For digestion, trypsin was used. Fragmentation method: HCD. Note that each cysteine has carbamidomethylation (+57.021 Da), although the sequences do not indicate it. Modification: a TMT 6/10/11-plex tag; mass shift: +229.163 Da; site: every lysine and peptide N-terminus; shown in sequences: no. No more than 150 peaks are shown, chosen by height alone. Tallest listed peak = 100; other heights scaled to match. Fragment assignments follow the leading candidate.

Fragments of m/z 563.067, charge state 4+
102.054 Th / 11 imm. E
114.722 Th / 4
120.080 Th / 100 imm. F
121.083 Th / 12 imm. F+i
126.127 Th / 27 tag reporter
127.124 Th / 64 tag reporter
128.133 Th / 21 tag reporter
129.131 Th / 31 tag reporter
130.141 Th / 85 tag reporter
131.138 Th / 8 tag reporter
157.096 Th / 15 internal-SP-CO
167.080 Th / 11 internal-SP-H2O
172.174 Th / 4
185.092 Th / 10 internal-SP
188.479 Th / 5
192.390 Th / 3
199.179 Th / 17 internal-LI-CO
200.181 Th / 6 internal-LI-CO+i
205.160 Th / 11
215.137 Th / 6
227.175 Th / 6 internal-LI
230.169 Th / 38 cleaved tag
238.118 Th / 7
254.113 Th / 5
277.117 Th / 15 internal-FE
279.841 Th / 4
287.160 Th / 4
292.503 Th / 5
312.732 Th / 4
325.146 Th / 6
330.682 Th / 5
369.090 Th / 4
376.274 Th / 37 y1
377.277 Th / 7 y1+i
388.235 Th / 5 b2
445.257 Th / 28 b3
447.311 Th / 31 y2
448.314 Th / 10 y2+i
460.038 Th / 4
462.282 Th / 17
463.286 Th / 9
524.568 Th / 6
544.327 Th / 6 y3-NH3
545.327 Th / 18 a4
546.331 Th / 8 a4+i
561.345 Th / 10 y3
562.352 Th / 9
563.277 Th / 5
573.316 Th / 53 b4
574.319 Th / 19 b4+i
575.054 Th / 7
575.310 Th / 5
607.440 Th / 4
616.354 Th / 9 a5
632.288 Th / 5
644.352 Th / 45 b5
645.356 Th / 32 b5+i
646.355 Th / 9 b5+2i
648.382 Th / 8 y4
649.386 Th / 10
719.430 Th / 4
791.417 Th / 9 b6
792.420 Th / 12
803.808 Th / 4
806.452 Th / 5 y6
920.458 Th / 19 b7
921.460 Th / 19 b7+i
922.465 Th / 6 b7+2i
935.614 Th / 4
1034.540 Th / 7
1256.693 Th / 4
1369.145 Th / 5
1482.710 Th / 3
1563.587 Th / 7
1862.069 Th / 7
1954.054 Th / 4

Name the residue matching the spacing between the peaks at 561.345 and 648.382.
The interval measures 87.037 and matches serine (S), residue mass 87.032.

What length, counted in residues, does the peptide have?
The peptide is 18 residues long.

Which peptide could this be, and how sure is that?
ASGQAFELILSPSASNAK - 0.99

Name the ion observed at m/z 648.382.
At m/z 648.382 the ion is y4, which denotes the last 4 residues (SNAK), charge 1+.

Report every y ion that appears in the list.
y1, y2, y3, y4 and y6.

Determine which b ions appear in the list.
b2, b3, b4, b5, b6 and b7.